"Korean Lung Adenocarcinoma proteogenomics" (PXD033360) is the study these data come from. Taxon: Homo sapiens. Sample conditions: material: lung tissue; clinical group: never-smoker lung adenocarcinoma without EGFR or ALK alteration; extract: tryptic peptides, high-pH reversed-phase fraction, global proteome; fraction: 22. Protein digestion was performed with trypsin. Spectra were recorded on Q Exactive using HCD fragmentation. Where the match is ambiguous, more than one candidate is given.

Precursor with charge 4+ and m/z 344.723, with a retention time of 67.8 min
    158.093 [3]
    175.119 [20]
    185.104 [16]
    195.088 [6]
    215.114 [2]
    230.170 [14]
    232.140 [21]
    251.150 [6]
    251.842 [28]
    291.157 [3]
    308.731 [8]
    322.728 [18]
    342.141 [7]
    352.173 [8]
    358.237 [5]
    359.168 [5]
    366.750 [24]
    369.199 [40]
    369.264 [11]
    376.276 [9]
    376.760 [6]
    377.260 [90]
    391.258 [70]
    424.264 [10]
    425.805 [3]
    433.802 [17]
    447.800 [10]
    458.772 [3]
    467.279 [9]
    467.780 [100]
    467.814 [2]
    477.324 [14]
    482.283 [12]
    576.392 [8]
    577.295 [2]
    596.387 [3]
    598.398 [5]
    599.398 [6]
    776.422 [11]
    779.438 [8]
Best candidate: (tmt)-K(tmt)GHLIHGR (99%)
Mods: a TMT 6/10/11-plex tag on the N-terminus and a TMT 6/10/11-plex tag on K1; Calculated monoisotopic mass: 1374.8614 Da; Cleavages seen: 6 of 7; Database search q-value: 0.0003; Protein: Acid ceramidase (ASAH1, Q13510); Taxon: Homo sapiens; Measured neutral mass: 1374.863 Da
Explained peaks: {"158.093": "y_1-NH3", "175.119": "y_1", "185.104": "y_3^2+", "215.114": "y_2-NH3", "230.170": "cleaved tag", "232.140": "y_2", "322.728": "b_2^2+", "352.173": "y_3-NH3", "369.199": "y_3", "391.258": "b_3^2+", "447.800": "b_4^2+", "482.283": "y_4"}